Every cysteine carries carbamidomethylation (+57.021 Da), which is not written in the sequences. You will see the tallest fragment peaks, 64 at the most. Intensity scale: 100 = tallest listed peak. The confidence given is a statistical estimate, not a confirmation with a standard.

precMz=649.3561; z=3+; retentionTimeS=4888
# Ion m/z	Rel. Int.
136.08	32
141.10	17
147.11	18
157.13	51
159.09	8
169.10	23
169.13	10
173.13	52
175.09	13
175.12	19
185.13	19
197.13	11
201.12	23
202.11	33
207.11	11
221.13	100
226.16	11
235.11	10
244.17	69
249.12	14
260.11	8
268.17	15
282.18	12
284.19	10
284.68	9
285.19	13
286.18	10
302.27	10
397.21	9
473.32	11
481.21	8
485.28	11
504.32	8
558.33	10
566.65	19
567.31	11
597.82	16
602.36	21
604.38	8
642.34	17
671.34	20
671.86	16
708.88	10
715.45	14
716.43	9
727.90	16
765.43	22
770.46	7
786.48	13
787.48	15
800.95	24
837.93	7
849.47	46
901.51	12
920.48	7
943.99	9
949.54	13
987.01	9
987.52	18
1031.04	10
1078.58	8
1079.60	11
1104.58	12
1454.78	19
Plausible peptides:
1) TFPALLDLYRHDFLPK (confidence 90%)
Modified residues: none; Monoisotopic mass: 1945.0462 Da; Matched intensity: 34%; Backbone bonds with an ion: 7 of 15; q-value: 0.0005; Source protein: Glucose-6-phosphate 1-dehydrogenase (G6PDH, D7FLD0); Location: 36-51; Species: Ectocarpus siliculosus
Fragment ions: {"immonium Y": 136.08, "y1": 147.11, "a2": 221.13, "y2-H2O": 226.16, "y2": 244.17, "b2": 249.12, "PAL internal": 282.18, "y4": 504.32, "y14+++": 566.65, "y11++": 708.88, "y12++": 765.43, "y13++": 800.95, "y14++": 849.47}
Apparently also in the isolation window: AITVFSPDGHLFQVEYAIEAVKR, charge 4, m/z 648.35; its peaks: y1 175.12, b2 185.13, b3 286.18, y4 473.32, y5 602.36, y6 715.45, y7 786.48, y8 949.54, y9 1078.58

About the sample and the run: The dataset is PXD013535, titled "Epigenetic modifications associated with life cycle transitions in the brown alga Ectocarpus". The specimen is from Ectocarpus siliculosus. Sample conditions: strain: Ec32; material: histones from isolated nuclei; extract: acid-extracted histones, SDS-PAGE gel band, protease digest. The digestion used trypsin. Fragment spectra were generated by HCD and measured on Q Exactive HF-X.